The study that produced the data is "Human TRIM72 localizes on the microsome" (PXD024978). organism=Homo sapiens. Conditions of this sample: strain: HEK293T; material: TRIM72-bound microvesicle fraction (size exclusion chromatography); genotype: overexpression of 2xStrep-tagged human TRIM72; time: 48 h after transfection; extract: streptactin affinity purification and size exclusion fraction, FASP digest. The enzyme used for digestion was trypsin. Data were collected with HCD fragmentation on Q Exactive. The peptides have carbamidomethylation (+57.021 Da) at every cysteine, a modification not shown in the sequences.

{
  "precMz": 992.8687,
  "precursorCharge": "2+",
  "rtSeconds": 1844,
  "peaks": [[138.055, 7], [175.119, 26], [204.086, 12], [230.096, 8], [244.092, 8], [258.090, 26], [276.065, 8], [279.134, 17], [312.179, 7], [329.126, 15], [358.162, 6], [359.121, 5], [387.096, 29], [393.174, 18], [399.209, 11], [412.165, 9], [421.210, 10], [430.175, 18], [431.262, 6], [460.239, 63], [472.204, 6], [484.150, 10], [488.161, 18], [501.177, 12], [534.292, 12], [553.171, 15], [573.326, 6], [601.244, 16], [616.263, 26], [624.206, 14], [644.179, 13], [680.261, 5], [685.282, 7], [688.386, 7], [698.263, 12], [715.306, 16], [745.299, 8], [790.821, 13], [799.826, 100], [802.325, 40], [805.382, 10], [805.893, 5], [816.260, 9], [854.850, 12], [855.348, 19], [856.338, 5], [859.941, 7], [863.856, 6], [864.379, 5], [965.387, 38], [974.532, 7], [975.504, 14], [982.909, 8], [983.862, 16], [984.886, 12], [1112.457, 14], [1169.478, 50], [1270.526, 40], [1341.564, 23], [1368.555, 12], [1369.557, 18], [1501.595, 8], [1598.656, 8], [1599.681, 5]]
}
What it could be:
1. CDQ[-17.0265]PCATGFYGEGCSHR (likely, 75%)
Peak labels:
mz,ion
175.119,y1
312.179,y2
399.209,y3
616.263,y5
745.299,y6
802.325,y7
965.387,y8
1112.457,y9
1169.478,y10
1270.526,y11
1341.564,y12
1501.595,y13
1598.656,y14
799.826,y14^2+
855.348,y15^2+
276.065,b2
387.096,b3
484.150,b4
644.179,b5
816.260,b7
790.821,y14-H2O^2+
983.862,precursor-H2O^2+
230.096,int PC-CO
244.092,int GEG
258.090,int PC
329.126,int PCA
430.175,int PCAT